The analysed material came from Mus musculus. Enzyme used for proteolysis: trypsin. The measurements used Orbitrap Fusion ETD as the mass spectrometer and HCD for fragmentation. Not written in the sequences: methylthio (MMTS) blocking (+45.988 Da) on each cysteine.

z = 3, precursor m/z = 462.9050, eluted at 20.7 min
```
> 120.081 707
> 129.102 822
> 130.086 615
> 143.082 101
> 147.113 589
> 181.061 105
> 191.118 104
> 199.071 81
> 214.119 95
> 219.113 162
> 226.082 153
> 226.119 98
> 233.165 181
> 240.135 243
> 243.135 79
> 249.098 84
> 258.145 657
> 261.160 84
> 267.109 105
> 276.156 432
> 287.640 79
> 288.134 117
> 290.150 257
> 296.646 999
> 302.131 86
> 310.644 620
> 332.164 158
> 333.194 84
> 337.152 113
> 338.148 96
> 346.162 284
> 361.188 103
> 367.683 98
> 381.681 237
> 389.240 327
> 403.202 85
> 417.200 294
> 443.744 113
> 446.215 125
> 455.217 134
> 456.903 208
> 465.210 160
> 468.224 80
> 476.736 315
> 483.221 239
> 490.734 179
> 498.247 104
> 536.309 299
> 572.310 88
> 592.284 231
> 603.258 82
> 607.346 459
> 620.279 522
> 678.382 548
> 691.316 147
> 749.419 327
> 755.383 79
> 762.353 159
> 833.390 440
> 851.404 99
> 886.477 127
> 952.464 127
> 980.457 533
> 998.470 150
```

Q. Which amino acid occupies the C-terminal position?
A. Lysine, K.

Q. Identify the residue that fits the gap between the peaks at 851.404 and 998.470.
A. They sit 147.066 apart, and that matches phenylalanine (F) (residue mass 147.068).

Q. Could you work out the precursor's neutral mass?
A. It is 1385.693 Da, since (m/z − 1.00728) × 3 gives that value.

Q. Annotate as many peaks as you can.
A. 147.113 = y1, 276.156 = y2, 389.240 = y3, 536.309 = y4, 607.346 = y5, 678.382 = y6, 749.419 = y7, 886.477 = y8, 443.744 = y8++, 572.310 = y10++, 851.404 = b8, 998.470 = b9, 129.102 = y1-H2O, 130.086 = y1-NH3, 258.145 = y2-H2O, 226.082 = b2-H2O, 483.221 = b4-H2O, 620.279 = b5-H2O, 310.644 = b5-H2O++, 691.316 = b6-H2O, 346.162 = b6-H2O++, 762.353 = b7-H2O, 381.681 = b7-H2O++, 833.390 = b8-H2O, 417.200 = b8-H2O++, 980.457 = b9-H2O, 490.734 = b9-H2O++, 456.903 = prec-H2O+++, 143.082 = int AA, 191.118 = int AF-CO, 214.119 = int AAA, 219.113 = int AF, 233.165 = int FI-CO, 243.135 = int IE, 249.098 = int EH-H2O, 261.160 = int FI, 267.109 = int EH, 290.150 = int AAF, 338.148 = int EHA, 361.188 = int AAAF, 120.081 = F immonium

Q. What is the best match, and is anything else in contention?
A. {"ENKEHAAAFIEK": "99%"}